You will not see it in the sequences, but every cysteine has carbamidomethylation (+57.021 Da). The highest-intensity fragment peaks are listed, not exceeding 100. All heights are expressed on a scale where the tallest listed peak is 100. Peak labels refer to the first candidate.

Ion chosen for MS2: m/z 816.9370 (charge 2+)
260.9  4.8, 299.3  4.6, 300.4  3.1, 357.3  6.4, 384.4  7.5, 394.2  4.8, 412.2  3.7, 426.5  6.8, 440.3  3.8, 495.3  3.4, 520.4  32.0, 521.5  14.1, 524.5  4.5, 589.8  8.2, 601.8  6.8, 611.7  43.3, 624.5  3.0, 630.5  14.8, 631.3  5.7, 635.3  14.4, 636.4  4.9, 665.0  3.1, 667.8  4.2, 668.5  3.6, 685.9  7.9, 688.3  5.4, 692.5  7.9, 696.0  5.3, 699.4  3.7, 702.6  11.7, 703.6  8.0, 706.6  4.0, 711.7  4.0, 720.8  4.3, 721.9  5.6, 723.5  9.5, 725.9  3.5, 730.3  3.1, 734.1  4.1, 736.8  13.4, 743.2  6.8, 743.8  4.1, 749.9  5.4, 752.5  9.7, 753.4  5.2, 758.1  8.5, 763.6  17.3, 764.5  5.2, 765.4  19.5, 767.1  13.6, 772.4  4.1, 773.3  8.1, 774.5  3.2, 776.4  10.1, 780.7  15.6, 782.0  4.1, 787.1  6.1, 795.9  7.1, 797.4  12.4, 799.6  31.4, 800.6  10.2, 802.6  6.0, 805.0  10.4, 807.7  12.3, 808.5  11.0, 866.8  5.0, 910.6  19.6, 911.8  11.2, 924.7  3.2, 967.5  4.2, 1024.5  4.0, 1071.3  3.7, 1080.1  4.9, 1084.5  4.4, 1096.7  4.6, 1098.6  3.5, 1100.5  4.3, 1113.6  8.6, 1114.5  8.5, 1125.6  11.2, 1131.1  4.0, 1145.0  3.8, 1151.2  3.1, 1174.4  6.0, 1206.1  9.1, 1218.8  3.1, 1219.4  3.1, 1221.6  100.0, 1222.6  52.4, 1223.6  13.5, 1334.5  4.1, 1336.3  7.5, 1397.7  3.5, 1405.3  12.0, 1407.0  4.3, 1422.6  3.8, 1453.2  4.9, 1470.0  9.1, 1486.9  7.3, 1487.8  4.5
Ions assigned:
y4: 520.4
y5: 635.3
y6: 692.5
y7: 763.6
y8: 910.6
y11: 1221.6
y11^2+: 611.7
b3: 299.3
b4: 412.2
b7: 723.5
b11: 1113.6
b14: 1486.9
b4-18: 394.2
b11-17: 1096.7
a4: 384.4
y4 13C: 521.5
y5 13C: 636.4
y7 13C: 764.5
y11 13C: 1222.6
b14 13C: 1487.8
First choice: INALPTLM(ox)AGDPYLK
Match confidence: 99%
PTMs: oxidation on M8; Formula: C74H121N17O22S; Error: +0.1 ppm; Intensity explained: 40%; Backbone bonds with an ion: 8 of 14; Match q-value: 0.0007; Observed mass: 1631.859 Da; Order not fixed by the main ion series: I1-A3, P5-L7, P12-L14

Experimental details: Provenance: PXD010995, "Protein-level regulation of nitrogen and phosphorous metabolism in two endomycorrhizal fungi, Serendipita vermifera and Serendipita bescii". Organism: Serendipita vermifera MAFF 305830. Conditions of this sample: method: 2D LC-MS/MS, LTQ Orbitrap. Proteins were subjected to digestion with trypsin. Fragment masses are of low resolution, good to about 0.5 m/z.